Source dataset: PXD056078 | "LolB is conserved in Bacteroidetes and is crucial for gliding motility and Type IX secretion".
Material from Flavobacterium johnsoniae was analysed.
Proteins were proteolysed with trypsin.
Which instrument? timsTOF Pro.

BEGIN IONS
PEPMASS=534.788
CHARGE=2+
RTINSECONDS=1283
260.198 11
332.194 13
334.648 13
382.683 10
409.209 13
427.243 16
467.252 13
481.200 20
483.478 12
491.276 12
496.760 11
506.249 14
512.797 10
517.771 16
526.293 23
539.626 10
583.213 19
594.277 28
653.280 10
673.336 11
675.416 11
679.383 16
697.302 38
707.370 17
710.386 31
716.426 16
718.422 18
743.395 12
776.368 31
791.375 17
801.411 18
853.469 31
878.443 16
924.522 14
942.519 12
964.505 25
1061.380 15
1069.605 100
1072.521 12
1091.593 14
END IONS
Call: SQHDDLLIK (high, 99%)
Chemical formula: C46H77N13O16; Theoretical neutral mass: 1067.5611 Da; Cleavages seen: 5 of 8; Neutral mass: 1067.561 Da; Order taken from the database: I8-K9
Identified fragments: 260.198 y2 | 427.243 y7(2+) | 491.276 y8(2+) | 583.213 b5 | 716.426 y6 | 791.375 b7-H2O | 853.469 y7 | 964.505 y8-NH3